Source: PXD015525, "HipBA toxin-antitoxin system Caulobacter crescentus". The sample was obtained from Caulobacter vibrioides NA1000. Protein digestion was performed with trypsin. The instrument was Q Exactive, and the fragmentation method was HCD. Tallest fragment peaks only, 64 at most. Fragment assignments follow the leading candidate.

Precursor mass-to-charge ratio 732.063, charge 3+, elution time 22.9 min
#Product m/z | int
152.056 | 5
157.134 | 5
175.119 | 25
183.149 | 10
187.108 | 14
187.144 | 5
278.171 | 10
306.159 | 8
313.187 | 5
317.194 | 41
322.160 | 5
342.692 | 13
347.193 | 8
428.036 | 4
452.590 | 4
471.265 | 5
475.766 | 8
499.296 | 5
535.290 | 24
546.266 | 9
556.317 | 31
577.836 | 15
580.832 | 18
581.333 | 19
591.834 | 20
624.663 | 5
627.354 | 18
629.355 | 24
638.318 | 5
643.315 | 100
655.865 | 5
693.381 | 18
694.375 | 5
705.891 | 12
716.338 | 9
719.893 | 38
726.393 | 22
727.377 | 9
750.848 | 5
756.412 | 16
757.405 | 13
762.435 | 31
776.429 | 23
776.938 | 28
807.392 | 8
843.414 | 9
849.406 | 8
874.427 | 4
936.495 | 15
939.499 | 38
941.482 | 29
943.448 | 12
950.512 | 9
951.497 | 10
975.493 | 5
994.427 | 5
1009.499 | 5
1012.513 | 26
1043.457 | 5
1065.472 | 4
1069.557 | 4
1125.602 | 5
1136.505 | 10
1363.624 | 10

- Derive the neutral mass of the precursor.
  Result 2193.167 Da; calc: (m/z − 1.00728) × 3.

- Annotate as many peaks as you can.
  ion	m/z
y1	175.119
y3	317.194
y6	546.266
y7	643.315
y7++	322.160
y8	756.412
y10	941.482
y11	1012.513
y12	1125.602
b4++	278.171
b5++	342.692
b8++	471.265
b9	1069.557
b9++	535.290
b10++	591.834
b11++	627.354
b12++	655.865
b13++	719.893
b14++	776.429
b18++	939.499
precursor-NH3+++	726.393
int(QLA)	313.187
b14++ isotope	776.938

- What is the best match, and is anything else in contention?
  RRLEEGLSQLAGQIPGGDAAR
Est. probability: 99%
Other candidates: -

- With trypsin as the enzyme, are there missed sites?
  2, located after R1 and R2.

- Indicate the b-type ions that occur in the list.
  b4, b5, b8, b9, b10, b11, b12, b13, b14 and b18.